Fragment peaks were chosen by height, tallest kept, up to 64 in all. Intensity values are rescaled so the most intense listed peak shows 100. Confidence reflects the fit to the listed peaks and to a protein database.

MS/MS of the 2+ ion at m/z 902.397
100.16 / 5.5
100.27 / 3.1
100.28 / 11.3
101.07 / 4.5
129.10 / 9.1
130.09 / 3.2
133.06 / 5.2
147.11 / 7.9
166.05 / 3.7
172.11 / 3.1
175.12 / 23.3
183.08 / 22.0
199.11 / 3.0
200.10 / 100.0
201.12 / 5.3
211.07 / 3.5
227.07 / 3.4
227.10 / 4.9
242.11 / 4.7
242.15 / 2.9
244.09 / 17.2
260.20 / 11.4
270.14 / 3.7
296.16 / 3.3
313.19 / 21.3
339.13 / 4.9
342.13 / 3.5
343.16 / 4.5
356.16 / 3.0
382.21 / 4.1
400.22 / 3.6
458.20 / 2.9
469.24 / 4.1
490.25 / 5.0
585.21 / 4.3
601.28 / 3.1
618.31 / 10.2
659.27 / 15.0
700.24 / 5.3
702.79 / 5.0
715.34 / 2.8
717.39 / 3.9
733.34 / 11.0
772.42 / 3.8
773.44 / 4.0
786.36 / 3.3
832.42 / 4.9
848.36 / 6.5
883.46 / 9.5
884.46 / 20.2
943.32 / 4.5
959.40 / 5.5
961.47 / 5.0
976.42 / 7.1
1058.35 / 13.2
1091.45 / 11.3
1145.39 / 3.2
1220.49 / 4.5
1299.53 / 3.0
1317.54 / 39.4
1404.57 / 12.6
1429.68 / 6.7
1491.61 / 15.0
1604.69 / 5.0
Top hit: AQLSSPEDQDDQDDIK
Confidence: 0.99
Other possibilities: nothing close
Elemental formula: C72H114N20O34; Calculated monoisotopic mass: 1802.7806 Da; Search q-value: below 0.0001; Protein match: Telomerase-binding protein EST1A (SMG6, Q86US8); Protein positions: 996-1011; Taxon: Homo sapiens; Measured neutral mass: 1802.779 Da
Ions assigned: 101.07 -> imm. Q, 129.10 -> y1-H2O, 130.09 -> y1-NH3, 147.11 -> y1, 172.11 -> a2, 183.08 -> b2-NH3, 199.11 -> internal PE-CO, 200.10 -> b2, 201.12 -> internal LS, 227.10 -> internal PE, 242.15 -> internal QL, 244.09 -> internal DQ, 260.20 -> y2, 296.16 -> b3-NH3, 313.19 -> b3, 342.13 -> internal PED, 382.21 -> b4-H2O, 400.22 -> b4, 469.24 -> b5-H2O, 490.25 -> y4, 585.21 -> internal PEDQD, 601.28 -> y5-NH3, 618.31 -> y5, 659.27 -> y11^2, 700.24 -> internal PEDQDD, 702.79 -> y12^2, 733.34 -> y6, 848.36 -> y7, 959.40 -> y8-NH3, 976.42 -> y8, 1091.45 -> y9, 1220.49 -> y10, 1299.53 -> y11-H2O, 1317.54 -> y11, 1404.57 -> y12, 1491.61 -> y13, 1604.69 -> y14

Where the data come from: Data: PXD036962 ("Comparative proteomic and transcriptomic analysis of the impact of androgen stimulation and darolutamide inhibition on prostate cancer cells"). The sample was obtained from Homo sapiens. Experimental condition: strain: VCaP; material: prostate cancer cell line. The proteins were cleaved with trypsin. Mass spectrometer Q Exactive Plus, fragmentation HCD.